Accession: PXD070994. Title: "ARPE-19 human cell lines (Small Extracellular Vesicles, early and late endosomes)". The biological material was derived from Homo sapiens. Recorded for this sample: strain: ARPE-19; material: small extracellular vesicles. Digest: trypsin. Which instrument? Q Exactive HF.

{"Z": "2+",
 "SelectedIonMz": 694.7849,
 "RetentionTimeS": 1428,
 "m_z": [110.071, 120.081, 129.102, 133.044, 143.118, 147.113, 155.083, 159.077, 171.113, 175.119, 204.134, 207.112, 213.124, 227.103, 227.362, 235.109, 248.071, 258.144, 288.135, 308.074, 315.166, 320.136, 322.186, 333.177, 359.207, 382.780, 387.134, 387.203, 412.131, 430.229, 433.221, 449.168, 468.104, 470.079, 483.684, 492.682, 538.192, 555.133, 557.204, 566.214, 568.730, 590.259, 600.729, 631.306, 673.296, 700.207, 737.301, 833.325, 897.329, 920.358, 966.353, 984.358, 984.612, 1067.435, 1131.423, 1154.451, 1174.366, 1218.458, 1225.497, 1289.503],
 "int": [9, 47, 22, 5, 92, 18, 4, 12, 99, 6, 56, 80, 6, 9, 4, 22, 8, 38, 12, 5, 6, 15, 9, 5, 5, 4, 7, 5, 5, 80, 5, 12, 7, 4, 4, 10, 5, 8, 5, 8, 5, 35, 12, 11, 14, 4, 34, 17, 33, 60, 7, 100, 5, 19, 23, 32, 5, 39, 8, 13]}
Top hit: VASFSC[+57.0215]M[+15.9949]C[+57.0215]PEGK (confidence 0.99)
Modified residues: carbamidomethylation on C6, oxidation on M7 and carbamidomethylation on C8 | Calculated mass: 1387.5570 Da | Bond coverage: 11 of 11 | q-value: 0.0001 | Protein: Neurogenic locus notch homolog protein 2 (NOTCH2, Q04721) | Protein positions: 357-368 | Taxon: Homo sapiens | Observed mass: 1387.555 Da | Order not fixed by the main ion series: none
Fragment annotation:
mz,ion
984.358,y8
171.113,b2
143.118,a2
430.229,y4
207.112,internal SF-CO
920.358,y8-CH4SO
204.134,y2
120.081,immonium F
1218.458,y10
258.144,b3
590.259,y5
737.301,y6
897.329,y7
1131.423,y9
129.102,y1-H2O
235.109,internal SF
1067.435,y9-CH4SO
147.113,y1
833.325,y7-CH4SO
673.296,y6-CH4SO
1289.503,y11
600.729,y10-H2O²⁺
159.077,internal AS
449.168,y7²⁺
492.682,y8²⁺
227.103,internal PE
248.071,internal SC[+57.0215]
1225.497,y11-CH4SO
566.214,y9²⁺
555.133,internal SC[+57.0215]M[+15.9949]C[+57.0215]
387.134,internal C[+57.0215]PE
966.353,y8-H2O
468.104,internal C[+57.0215]M[+15.9949]C[+57.0215]
315.166,y3-H2O
333.177,y3
387.203,b4-H2O
557.204,y9-H2O²⁺
308.074,internal C[+57.0215]M[+15.9949]
133.044,immonium C(cam)
483.684,y8-H2O²⁺